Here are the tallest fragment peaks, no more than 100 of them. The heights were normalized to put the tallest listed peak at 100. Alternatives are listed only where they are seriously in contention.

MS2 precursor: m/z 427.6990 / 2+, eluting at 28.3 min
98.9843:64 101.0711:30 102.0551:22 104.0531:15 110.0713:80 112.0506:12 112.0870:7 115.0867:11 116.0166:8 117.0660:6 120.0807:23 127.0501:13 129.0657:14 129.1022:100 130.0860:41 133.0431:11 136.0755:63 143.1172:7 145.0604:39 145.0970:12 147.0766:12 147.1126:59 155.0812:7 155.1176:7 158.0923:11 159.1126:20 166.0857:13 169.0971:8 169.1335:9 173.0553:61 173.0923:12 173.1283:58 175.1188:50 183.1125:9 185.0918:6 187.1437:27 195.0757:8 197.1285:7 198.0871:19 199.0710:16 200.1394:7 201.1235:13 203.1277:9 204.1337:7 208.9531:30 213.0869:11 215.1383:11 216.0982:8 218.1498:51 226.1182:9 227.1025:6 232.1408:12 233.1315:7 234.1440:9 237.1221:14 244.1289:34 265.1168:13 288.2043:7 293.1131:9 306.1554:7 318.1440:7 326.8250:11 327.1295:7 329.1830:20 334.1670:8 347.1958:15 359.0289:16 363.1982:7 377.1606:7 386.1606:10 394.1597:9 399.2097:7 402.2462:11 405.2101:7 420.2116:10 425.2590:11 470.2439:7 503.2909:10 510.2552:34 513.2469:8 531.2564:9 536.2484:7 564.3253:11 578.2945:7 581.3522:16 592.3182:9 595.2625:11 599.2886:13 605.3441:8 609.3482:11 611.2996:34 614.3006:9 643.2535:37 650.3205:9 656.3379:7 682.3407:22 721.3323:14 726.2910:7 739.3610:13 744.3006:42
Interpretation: N[Deamidated]GATYEAK
ID confidence: confident, 99%
PTMs: deamidation on N1 | Chemical formula: C36H55N9O15 | Monoisotopic mass: 853.3818 Da | Error: +2.0 ppm | Explained intensity: 35% | Backbone bonds with an ion: 7 of 7 | Protein: Serine protease HTRA1 (HTRA1, Q92743) | Residues: 234-241 | Neutral mass: 853.383 Da | Order not shown by the fragments: none
Matched peaks: 102.0551 imm. E | 129.1022 y1-H2O | 130.0860 y1-NH3 | 136.0755 imm. Y | 145.0604 a2 | 147.1126 y1 | 173.0553 b2 | 200.1394 y2-H2O | 201.1235 y2-NH3 | 216.0982 a3 | 218.1498 y2 | 306.1554 y5++ | 327.1295 b4-H2O | 329.1830 y3-H2O | 347.1958 y3 | 394.1597 int. TYE | 510.2552 y4 | 611.2996 y5 | 682.3407 y6 | 739.3610 y7

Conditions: Taxonomy: Homo sapiens. Protein digestion was performed with trypsin. MS/MS fragmentation: HCD.